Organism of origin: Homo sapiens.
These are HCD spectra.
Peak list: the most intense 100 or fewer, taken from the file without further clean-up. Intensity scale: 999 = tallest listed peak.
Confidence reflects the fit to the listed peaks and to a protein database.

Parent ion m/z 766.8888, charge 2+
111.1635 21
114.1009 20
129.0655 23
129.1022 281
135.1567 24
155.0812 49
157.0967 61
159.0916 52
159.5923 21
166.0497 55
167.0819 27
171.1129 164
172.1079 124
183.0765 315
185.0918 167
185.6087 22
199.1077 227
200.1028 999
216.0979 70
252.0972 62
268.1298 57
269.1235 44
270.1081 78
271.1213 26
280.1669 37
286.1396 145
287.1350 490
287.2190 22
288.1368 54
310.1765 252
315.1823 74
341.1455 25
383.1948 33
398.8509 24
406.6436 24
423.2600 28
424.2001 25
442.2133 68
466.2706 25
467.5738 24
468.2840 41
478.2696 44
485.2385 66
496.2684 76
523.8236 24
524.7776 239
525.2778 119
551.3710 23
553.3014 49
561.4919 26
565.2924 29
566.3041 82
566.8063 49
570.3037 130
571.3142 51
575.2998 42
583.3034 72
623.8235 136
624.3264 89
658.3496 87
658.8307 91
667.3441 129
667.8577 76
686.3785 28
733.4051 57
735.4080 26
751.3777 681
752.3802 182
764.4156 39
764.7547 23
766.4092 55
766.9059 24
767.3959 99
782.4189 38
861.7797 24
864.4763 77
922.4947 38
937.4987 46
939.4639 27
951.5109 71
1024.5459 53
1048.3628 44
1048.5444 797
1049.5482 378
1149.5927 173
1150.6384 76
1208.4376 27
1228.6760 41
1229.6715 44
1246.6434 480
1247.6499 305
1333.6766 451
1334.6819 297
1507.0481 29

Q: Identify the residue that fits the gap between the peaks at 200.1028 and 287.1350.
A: A gap of 87.0322 fits serine (S), residue mass 87.0320.

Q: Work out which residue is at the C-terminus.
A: Tyrosine, i.e. Y.

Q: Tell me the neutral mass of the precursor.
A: Computed: 1531.763 Da. Method: (m/z − 1.00728) × 2.

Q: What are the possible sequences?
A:
#1 AQSPTPSLPASWKY [near certain]

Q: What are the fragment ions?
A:
310.1765 y2
751.3777 y6
1048.5444 y9
524.7776 y9²⁺
1149.5927 y10
575.2998 y10²⁺
1246.6434 y11
623.8235 y11²⁺
1333.6766 y12
667.3441 y12²⁺
200.1028 b2
287.1350 b3
485.2385 b5
658.8307 y12-NH3²⁺
183.0765 b2-NH3
269.1235 b3-H2O
270.1081 b3-NH3
172.1079 a2
157.0967 int SP-CO
167.0819 int SP-H2O
171.1129 int PT-CO
185.0918 int SP
199.1077 int PT
216.0979 int QS
268.1298 int SPT-H2O
286.1396 int SPT
315.1823 int WK
383.1948 int SPTP
553.3014 int PSLPAS
570.3037 int PASWK
159.0916 imm W
288.1368 b3 isotope
525.2778 y9²⁺ isotope
624.3264 y11²⁺ isotope
752.3802 y6 isotope
1049.5482 y9 isotope
1247.6499 y11 isotope
1334.6819 y12 isotope

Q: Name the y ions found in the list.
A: y2, y6, y9, y10, y11 and y12.